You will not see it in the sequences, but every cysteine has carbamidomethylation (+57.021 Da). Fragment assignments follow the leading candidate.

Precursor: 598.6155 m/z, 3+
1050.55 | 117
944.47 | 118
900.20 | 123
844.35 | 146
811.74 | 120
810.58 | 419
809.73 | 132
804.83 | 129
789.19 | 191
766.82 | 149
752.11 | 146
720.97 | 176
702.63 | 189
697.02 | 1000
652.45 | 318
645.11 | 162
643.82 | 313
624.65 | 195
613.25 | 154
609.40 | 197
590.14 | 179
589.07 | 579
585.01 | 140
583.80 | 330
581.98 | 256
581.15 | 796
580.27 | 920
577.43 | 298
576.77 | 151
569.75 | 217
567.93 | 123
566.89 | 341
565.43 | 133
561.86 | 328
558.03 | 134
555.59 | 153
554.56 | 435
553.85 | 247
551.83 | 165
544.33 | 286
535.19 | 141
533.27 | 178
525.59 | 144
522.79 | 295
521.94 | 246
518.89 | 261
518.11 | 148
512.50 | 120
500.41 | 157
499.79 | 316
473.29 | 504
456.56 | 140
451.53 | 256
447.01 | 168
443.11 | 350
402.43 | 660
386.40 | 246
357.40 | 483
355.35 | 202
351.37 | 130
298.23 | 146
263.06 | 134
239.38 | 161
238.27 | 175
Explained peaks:
ion	m/z
y3 +INR	402.43
y4 +A	473.29
y5 +A	544.33
y11(2+)	566.89
y12(2+) +D	624.65
y14(2+) +VG	702.63
b2 +DF	263.06
b11(2+)	518.11
b15(2+)	697.02
b17(2+) +IN	810.58
Top hit: DFGAVGDGVTDDTAAINR (prob. 98%)
Modifications: none
Molecular formula: C74H116N22O30
Calculated monoisotopic mass: 1792.8228 Da
Mass error: +1.1 ppm
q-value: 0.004

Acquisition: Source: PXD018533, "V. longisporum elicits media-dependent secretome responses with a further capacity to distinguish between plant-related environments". Organism: Verticillium longisporum. Supernatant proteins precipitated with TCA/acetone, separated by 12% SDS-PAGE, lanes cut into ten slices, in-gel trypsin digestion; C18 PepMap nano-LC with LTQ Velos Pro MS/MS; Proteome Discoverer Sequest/Mascot search, spectral counting. The sample: strain: Vl43; material: culture supernatant (exoproteome); medium: simulated xylem medium; time: 4 days in test medium after 4 days pre-culture. Enzymatic digestion was performed using trypsin. Fragmentation was carried out by CID, with LTQ Orbitrap Velos as the instrument. Fragment tolerance: 0.5 m/z.